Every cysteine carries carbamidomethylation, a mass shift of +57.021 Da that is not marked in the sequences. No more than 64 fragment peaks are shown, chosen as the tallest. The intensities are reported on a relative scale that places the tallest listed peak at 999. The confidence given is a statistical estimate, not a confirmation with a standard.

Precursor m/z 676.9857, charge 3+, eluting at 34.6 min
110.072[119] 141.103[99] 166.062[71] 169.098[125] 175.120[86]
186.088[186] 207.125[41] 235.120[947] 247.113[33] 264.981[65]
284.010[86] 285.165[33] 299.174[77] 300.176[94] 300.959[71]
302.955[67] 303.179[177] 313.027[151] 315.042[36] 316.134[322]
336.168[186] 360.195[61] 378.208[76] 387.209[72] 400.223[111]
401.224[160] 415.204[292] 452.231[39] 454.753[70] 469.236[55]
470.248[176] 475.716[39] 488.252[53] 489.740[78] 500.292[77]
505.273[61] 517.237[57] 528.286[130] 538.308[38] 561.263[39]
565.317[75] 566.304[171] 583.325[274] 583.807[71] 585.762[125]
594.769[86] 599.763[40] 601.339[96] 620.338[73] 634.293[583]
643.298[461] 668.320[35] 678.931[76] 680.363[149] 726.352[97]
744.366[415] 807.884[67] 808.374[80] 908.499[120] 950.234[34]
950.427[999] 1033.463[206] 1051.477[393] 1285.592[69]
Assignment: PAM(+15.99)VLTDPHTPYEEEQR (99%)
Modified residues: oxidation on M3; Chemical formula: C87H133N23O31S; Error: +4.6 ppm; Matched intensity: 69%; From protein: Interleukin-17 receptor A (IL17RA, Q96F46); Organism: Homo sapiens; Measured neutral mass: 2027.935 Da; Order not shown by the fragments: P1-A2, T6-D7, P11-E13
Labelled peaks:
110.072 imm(H)
141.103 a2+
169.098 b2+
175.120 y1+
207.125 int(PH-CO)
235.120 int(PH)
247.113 int(M(+15.99)V)
303.179 y2+
316.134 b3+
336.168 int(PHT)
360.195 int(M(+15.99)VL)
387.209 a4+
415.204 b4+
475.716 y7++
489.740 b9++
500.292 a5+
517.237 y8-H2O++
528.286 b5+
561.263 y4+
585.762 y9-H2O++
594.769 y9++
634.293 y10-H2O++
643.298 y10++
680.363 b7-CH4SO+
726.352 b7-H2O+
744.366 b7+
807.884 y13++
950.427 y7+
1033.463 y8-H2O+
1051.477 y8+
1285.592 y10+

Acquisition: This sample is of Homo sapiens origin. Enzyme used for proteolysis: trypsin. For these spectra the fragmentation method was HCD.